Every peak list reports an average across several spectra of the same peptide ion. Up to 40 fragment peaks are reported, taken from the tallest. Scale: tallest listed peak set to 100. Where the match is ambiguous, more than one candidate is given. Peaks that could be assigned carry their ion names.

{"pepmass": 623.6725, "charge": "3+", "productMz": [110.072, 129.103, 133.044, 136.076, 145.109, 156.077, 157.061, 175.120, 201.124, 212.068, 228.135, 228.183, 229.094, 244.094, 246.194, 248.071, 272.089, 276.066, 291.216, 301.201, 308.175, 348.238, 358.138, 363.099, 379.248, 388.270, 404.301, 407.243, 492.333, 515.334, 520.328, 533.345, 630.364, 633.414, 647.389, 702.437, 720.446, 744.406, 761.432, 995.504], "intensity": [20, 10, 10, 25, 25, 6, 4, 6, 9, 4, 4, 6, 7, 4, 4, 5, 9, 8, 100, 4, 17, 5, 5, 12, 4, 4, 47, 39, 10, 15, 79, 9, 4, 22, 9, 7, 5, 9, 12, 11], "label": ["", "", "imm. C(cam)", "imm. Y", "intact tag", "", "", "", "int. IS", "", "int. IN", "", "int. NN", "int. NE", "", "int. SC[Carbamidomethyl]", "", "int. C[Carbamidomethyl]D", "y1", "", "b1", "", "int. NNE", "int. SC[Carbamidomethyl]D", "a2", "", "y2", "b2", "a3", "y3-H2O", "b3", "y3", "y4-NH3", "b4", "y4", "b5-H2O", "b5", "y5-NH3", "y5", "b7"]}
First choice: [iTRAQ4plex]-YVLISC[Carbamidomethyl]DINNEIK[iTRAQ4plex] (prob. 99%)
Modifications: an iTRAQ 4-plex tag on the N-terminus, carbamidomethylation on C6 and an iTRAQ 4-plex tag on K13; Chemical formula: C77[13C]6H137N19[15N]2O25S; Share of listed intensity explained: 86%; Bonds covered: 11 of 12

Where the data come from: Sample organism: Plasmodium falciparum. Which fragmentation method? HCD.